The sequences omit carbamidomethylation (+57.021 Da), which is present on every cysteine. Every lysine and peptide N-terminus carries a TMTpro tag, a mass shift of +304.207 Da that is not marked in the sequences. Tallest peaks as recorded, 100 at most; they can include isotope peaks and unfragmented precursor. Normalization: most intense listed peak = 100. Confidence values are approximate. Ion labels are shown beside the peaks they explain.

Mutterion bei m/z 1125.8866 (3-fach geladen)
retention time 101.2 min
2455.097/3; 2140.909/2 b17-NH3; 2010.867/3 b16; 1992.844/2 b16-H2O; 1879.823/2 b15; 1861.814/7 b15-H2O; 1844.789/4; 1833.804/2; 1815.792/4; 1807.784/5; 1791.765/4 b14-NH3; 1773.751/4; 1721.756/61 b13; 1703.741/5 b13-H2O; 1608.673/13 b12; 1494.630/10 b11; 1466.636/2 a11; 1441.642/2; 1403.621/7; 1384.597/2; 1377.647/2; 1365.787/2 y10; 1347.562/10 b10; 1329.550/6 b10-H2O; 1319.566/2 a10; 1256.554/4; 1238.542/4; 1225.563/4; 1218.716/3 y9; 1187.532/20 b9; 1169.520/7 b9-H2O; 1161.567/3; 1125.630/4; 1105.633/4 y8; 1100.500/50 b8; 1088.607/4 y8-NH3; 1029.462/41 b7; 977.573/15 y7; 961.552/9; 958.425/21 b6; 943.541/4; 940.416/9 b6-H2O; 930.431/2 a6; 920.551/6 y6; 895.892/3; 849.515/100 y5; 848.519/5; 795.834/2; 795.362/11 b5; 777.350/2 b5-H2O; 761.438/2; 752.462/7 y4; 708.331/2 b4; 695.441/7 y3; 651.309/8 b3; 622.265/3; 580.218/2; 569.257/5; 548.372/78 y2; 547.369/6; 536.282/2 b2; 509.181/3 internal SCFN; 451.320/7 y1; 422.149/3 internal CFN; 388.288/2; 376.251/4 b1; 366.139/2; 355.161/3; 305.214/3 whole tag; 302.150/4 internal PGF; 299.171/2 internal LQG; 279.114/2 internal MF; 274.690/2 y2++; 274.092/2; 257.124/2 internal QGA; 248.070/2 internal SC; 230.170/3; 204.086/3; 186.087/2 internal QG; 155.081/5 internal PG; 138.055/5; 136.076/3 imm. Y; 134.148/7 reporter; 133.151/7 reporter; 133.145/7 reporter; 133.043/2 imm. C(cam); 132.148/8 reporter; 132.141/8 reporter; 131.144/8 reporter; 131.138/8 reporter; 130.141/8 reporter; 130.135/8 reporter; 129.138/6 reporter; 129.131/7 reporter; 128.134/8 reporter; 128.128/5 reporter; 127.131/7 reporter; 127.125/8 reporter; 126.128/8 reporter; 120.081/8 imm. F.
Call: ACDGSYAASCFNLSAMFLQGAPGFPK
Assignment confidence: 0.99
Lower-ranked matches: none
Modified residues: only the fixed ones
Molecular formula: C138[13C]14H229N33[15N]4O43S3
Theoretical neutral mass: 3374.6383 Da
Precursor mass error: -0.1 ppm
Matched intensity: 86%
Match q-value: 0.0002
Species: Rattus norvegicus
Observed mass: 3374.638 Da
Stretches of unproven order: S14-A15

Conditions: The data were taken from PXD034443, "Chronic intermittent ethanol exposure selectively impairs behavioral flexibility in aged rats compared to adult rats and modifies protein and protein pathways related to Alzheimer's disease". Origin (species): Rattus norvegicus. The sample: material: hippocampus; time: young adult (8 weeks old at start); tmt mix: ethanol gavage and water gavage rats; fraction: 17. Peptides were produced with trypsin as the protease. Instrument = Q Exactive HF.